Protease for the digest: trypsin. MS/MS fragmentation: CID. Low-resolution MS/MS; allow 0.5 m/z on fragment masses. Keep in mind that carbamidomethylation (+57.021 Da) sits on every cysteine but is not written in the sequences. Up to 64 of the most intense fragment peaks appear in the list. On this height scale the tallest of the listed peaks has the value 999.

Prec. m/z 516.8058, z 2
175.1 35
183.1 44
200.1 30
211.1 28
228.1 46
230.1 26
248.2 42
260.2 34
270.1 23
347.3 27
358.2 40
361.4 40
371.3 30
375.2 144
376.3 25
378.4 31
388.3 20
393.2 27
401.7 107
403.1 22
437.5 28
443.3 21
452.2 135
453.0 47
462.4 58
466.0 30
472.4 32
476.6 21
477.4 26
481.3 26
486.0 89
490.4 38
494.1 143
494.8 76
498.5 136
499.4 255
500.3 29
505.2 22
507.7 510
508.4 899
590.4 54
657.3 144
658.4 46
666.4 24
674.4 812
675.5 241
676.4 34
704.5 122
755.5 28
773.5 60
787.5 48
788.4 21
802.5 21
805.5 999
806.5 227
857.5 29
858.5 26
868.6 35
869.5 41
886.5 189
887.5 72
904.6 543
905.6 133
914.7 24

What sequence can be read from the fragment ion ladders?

For the precursor at m/z 516.8058 in charge state 2+, the neutral mass is 1031.597 Da.

Series: y; read from: C-terminus; start: water plus a proton (19.018):
y2 260.2: +241.2 = a gap consistent with K/Q + L/I
y3 361.4: +101.2 = T
y4 462.4: +101.0 = T
y5 590.4: +128.0 = K/Q
y6 704.5: +114.1 = N
y7 805.5: +101.0 = T
y8 904.6: +99.1 = V
Beyond the last y ion, up to the whole peptide (MH+): 128.0 = K/Q

For the b series, read from the N-terminus and start from a proton (1.007):
b(n) 443.3: +442.3 = a stretch of undetermined residues
b(n) 773.5: +330.2 = a stretch of undetermined residues
b(n) 886.5: +113.0 = L/I
Delta mass, final b ion to full peptide (MH+ minus water): 128.1 = K/Q

The peptide in the match is KVTNQTTLK, at 1031.598 Da by calculation. Caveat: nothing in these steps tells L from I or K from Q.

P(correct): 0.99
What each peak is:
m/z 200.1: a2
m/z 211.1: b2-NH3
m/z 260.2: y2
m/z 361.4: y3
m/z 443.3: b4
m/z 462.4: y4
m/z 507.7: prec-H2O^2
m/z 590.4: y5
m/z 704.5: y6
m/z 755.5: b7-H2O
m/z 773.5: b7
m/z 787.5: y7-H2O
m/z 805.5: y7
m/z 806.5: y7 isotope
m/z 868.6: b8-H2O
m/z 869.5: b8-NH3
m/z 886.5: b8
m/z 904.6: y8
m/z 905.6: y8 isotope